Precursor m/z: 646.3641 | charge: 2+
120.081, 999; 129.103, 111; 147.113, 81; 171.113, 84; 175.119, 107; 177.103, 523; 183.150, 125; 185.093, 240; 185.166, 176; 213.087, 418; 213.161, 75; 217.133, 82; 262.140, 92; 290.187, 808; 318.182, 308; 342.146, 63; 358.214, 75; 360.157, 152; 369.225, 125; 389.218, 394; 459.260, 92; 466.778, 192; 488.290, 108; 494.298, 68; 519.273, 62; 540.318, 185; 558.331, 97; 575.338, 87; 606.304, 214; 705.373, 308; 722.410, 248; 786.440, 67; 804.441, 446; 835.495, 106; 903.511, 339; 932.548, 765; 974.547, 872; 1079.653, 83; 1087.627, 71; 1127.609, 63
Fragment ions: 120.08 imm(F), 974.55 y9, 290.19 a2, 177.10 a1, 804.44 y7, 389.22 b3, 903.51 y8, 318.18 b2, 705.37 y6, 606.30 y5, 488.29 b4, 175.12 y1, 171.11 internal AV, 1087.63 y10, 519.27 y4
Match: [+57.0215]-FLAVVVSALC[+57.0215]R
Confidence in the match: good, 85%
Formula: C58H98N16O15S
Monoisotopic mass: 1290.7118 Da
Mass error: +1.4 ppm
Bonds covered: 8 of 10
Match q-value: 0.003
Measured neutral mass: 1290.714 Da
Residues whose order the peaks leave open: A8-C10

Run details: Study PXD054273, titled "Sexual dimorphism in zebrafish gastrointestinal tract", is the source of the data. The sample originates from Danio rerio. Sample details: material: gastrointestinal tract. Protein digestion was performed with trypsin. Instrument = Q Exactive HF; fragmentation = HCD.